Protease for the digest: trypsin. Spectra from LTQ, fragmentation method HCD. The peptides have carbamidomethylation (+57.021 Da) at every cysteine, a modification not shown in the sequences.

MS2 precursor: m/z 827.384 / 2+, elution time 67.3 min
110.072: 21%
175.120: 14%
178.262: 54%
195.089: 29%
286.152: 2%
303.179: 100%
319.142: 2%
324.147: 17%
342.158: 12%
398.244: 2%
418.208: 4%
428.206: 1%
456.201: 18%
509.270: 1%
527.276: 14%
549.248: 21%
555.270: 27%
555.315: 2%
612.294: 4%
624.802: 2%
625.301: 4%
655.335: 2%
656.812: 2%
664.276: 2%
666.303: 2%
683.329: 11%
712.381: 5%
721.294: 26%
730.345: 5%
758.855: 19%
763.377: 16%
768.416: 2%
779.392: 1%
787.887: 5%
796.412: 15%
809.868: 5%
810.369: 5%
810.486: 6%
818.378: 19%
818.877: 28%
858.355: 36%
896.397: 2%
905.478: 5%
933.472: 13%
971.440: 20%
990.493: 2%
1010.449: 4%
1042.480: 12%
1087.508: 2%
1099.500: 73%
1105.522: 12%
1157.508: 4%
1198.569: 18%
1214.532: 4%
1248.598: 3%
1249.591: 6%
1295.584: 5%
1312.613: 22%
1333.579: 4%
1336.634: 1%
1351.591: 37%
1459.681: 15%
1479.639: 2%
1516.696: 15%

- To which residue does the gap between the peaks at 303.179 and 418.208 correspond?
  The gap is 115.029, which matches aspartate (D), residue mass 115.027.

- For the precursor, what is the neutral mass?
  M = (m/z − 1.00728) × 2 = 1652.753 Da.

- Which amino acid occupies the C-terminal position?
  R = arginine.

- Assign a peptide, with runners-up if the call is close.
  {"HGFNVGALHGDMDQR": "99%"}

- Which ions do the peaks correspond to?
  110.072 imm H, 175.120 y1, 195.089 b2, 286.152 y2-17, 303.179 y2, 319.142 int GFN, 324.147 b3-18, 342.158 b3, 418.208 y3, 428.206 a4, 456.201 b4, 527.276 a5, 549.248 y4, 555.270 b5, 612.294 b6, 655.335 a7, 656.812 y12^2, 664.276 y5, 666.303 b7-17, 683.329 b7, 721.294 y6, 730.345 y13^2, 758.855 y14^2, 768.416 a8, 779.392 b8-17, 796.412 b8, 818.378 precursor-18^2, 818.877 precursor-17^2, 858.355 y7, 905.478 a9, 933.472 b9, 971.440 y8, 990.493 b10, 1042.480 y9, 1087.508 b11-18, 1099.500 y10, 1105.522 b11, 1198.569 y11, 1295.584 y12-17, 1312.613 y12, 1333.579 b13-18, 1351.591 b13, 1459.681 y13, 1479.639 b14, 1516.696 y14

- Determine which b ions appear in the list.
  b2, b3, b4, b5, b6, b7, b8, b9, b10, b11, b13 and b14.

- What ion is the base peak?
  The peak at m/z 303.179 is y2: the last 2 residues (QR), charge 1+.